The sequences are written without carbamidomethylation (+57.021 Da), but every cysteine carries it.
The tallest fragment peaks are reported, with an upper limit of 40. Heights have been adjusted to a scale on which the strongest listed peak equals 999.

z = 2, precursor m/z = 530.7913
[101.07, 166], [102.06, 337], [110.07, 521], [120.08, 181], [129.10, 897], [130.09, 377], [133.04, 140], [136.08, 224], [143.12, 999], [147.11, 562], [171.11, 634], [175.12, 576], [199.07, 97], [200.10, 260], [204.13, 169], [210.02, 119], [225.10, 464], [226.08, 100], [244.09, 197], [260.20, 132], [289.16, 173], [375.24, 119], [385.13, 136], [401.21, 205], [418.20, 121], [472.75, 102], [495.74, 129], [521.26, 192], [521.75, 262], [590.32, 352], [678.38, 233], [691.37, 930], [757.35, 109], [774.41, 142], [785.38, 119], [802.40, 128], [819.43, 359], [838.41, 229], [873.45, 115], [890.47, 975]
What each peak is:
imm Q 101.07
a2 143.12
b2 171.11
y1 175.12
int. AQ 200.10
y3 375.24
y7-H2O^2+ 401.21
y5 590.32
y6 691.37
y7-NH3 802.40
y7 819.43
y8-NH3 873.45
y8 890.47
Candidate peptides:
* AVAQTSQSIR	confident
Monoisotopic mass: 1059.5673 Da
Share of listed intensity explained: 47%
Cleavages seen: 6 of 9
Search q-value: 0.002
Order not fixed by the main ion series: A1-V2, S6-Q7, S8-I9

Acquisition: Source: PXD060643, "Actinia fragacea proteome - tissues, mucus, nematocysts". Organism(s): Actinia fragacea. Sample conditions: extract: SDT buffer protein extract, trypsin digest. Protease used: trypsin. Acquired on Q Exactive HF.